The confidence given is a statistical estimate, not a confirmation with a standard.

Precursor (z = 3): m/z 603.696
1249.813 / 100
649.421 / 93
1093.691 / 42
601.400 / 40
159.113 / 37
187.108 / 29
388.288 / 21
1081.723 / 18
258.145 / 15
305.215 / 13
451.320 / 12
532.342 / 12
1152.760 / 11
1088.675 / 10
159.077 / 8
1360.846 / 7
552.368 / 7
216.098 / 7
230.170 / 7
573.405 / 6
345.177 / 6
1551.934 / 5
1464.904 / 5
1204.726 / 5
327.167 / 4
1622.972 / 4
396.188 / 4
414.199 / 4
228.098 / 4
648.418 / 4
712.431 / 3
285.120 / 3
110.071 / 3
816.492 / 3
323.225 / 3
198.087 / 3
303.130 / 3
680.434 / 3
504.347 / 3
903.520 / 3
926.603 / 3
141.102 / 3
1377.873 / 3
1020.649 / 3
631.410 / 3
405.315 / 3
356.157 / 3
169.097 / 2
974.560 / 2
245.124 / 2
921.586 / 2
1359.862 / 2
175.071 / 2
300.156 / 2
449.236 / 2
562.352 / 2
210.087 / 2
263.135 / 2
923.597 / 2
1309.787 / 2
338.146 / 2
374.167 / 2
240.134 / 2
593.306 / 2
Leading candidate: SVASSQPAK[TMTpro]PTK[TMTpro] [almost certain]
Protein: Tight junction protein ZO-1 (Tjp1, A0A0G2K2P5)
Location: 175-186
Matched peaks:
mz,ion
1249.813,y6
649.421,y3
601.400,int PAK[TMTpro]
159.113,a2
187.108,b2
1081.723,y4
258.145,b3
305.215,tag ion
451.320,y1
1152.760,y5
159.077,int AS
1360.846,y7-NH3
552.368,y2
216.098,int SQ
345.177,b4
1551.934,y9
1464.904,y8
327.167,b4-H2O
1622.972,y10
414.199,b5-H2O
285.120,int SSQ-H2O
198.087,int SQ-H2O
303.130,int SSQ
680.434,y7-H2O²⁺
504.347,int AK[TMTpro]
1377.873,y7
631.410,y3-H2O
169.097,b2-H2O
1359.862,y7-H2O
175.071,int SS
374.167,int ASSQ
240.134,b3-H2O

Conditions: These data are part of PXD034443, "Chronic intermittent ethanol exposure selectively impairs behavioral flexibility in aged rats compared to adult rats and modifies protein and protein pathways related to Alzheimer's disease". Organism: Rattus norvegicus. Conditions of this sample: material: hippocampus; time: young adult (8 weeks old at start); tmt mix: ethanol gavage and water gavage rats; fraction: 5. The peptides result from digestion with trypsin. Mass spectrometer: Q Exactive HF.